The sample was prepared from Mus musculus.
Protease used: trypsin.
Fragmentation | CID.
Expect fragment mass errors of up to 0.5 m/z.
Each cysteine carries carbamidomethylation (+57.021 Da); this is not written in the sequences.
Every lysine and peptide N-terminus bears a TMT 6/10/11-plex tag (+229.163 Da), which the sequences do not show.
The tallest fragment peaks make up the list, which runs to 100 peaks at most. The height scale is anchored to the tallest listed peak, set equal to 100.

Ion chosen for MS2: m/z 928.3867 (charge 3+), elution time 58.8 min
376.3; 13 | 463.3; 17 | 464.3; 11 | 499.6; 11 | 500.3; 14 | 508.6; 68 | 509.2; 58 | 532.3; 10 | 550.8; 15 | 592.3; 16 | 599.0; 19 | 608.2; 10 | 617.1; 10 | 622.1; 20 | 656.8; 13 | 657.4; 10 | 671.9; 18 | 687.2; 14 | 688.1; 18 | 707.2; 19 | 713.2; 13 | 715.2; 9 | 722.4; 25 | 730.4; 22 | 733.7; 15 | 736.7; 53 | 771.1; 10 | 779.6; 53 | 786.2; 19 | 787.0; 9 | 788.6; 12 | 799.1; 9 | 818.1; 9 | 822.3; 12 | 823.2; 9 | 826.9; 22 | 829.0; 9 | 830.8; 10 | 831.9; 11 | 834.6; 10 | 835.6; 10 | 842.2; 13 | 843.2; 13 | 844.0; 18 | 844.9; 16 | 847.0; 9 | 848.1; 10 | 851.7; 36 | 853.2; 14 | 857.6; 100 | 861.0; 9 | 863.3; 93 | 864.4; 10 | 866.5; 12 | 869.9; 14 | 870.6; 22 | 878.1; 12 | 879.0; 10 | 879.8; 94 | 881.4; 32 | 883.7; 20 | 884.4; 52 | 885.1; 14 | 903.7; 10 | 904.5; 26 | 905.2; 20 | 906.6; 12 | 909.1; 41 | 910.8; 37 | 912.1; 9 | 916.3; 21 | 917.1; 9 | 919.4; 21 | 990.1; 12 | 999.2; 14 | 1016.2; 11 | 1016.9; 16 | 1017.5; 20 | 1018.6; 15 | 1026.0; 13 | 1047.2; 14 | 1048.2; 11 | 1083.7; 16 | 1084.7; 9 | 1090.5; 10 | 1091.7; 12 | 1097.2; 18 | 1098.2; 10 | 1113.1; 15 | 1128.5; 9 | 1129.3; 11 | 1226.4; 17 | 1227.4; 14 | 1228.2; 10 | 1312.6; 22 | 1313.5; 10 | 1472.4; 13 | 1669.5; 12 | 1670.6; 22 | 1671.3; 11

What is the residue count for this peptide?
20 amino acid residues.

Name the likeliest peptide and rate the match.
GNSELS(+79.97)EAENMDT(+79.97)PPDDESK
ID confidence: probable
Also possible: GNS(+79.97)ELSEAENMDT(+79.97)PPDDESK (unlikely)
Positional isomers that this scan does not fully resolve.

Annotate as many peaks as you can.
376.3 -> y1, 463.3 -> y2, 509.2 -> y7^2, 592.3 -> y3, 622.1 -> b10-H3PO4^2, 707.2 -> y4, 722.4 -> y10^2, 730.4 -> b5, 736.7 -> b11^2, 779.6 -> y11^2, 822.3 -> y5, 844.0 -> y12^2, 879.8 -> y13^2, 884.4 -> b13^2, 919.4 -> y6, 990.1 -> b16-H3PO4^2, 1128.5 -> b9-H3PO4, 1226.4 -> b9, 1227.4 -> b9 M+1, 1312.6 -> y9, 1313.5 -> y9 M+1